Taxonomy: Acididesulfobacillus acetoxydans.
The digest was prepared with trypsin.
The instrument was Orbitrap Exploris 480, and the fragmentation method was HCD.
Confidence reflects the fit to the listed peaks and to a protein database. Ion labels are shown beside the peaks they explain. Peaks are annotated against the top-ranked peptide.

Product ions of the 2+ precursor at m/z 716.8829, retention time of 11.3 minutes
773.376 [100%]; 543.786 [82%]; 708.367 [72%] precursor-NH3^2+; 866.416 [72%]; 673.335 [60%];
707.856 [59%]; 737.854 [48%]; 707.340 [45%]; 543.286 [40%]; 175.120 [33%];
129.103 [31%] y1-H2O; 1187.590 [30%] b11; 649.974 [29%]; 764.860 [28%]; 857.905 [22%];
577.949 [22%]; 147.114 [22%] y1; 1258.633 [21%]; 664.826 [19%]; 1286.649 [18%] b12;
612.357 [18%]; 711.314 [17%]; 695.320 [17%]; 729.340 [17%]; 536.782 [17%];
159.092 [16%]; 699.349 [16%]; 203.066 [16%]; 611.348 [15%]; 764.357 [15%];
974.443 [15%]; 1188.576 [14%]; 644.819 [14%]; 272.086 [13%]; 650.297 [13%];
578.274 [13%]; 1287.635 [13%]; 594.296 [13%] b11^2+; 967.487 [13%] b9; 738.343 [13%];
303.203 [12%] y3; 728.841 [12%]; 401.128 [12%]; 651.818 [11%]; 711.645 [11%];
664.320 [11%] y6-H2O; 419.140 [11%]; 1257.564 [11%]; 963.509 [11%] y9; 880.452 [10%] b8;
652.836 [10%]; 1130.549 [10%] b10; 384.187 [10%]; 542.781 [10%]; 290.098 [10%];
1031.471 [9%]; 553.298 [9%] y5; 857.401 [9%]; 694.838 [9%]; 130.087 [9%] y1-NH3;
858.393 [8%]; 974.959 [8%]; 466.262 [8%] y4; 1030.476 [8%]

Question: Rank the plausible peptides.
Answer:
  QANRPLAESYGVK | 99%

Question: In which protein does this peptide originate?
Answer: Thioredoxin reductase (DEACI_2033, A0A8S0Y3M4), residues 59 to 71.